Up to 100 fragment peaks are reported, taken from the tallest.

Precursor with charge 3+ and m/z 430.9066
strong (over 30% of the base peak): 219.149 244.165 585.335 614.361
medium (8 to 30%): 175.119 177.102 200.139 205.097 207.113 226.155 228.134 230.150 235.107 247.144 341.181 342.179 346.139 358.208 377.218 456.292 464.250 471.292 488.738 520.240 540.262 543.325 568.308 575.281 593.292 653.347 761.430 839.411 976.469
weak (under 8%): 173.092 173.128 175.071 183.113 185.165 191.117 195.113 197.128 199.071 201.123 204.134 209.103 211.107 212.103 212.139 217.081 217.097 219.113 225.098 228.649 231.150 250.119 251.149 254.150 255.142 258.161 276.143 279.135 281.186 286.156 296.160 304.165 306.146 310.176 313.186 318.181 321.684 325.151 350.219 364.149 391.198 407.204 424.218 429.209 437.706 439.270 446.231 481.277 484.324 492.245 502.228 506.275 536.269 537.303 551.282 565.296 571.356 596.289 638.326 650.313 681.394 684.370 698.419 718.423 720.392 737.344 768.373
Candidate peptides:
- TKFSELNLNPK: almost certain
Elemental formula: C58H95N15O18
Calculated monoisotopic mass: 1289.6980 Da
Mass error: +0.0 ppm
Intensity explained: 35%
Bonds covered: 8 of 10
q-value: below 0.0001
From protein: DEAD-box ATP-dependent RNA helicase RhpA (rhlE, Q5LTH1)
Organism: Ruegeria pomeroyi
Neutral mass: 1289.698 Da
Order not shown by the fragments: T1-K2, P10-K11
Peak identities: 212.139 b2-H2O, 226.155 y2-H2O, 230.150 b2, 244.165 y2, 341.181 y3-NH3, 342.179 internal NLN, 346.139 internal FSE-H2O, 358.208 y3, 364.149 internal FSE, 377.218 b3, 464.250 b4, 471.292 y4, 492.245 internal KFSE, 565.296 a5, 568.308 y5-NH3, 575.281 b5-H2O, 585.335 y5, 593.292 b5, 681.394 y6-NH3, 698.419 y6
Likely also present: VFASPLAR, charge 2, m/z 430.75; its peaks: 175.119 y1, 247.144 b2, 318.181 b3, 456.292 y4, 543.325 y5, 614.361 y6, 761.430 y7

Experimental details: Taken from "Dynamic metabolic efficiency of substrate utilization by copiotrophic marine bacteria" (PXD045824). Species in the dataset: Alteromonas macleodii and Ruegeria pomeroyi DSS-3. The sample: strain: DSS-3; material: cells; medium: acetate. Digested with trypsin. Spectra were acquired on Orbitrap Fusion.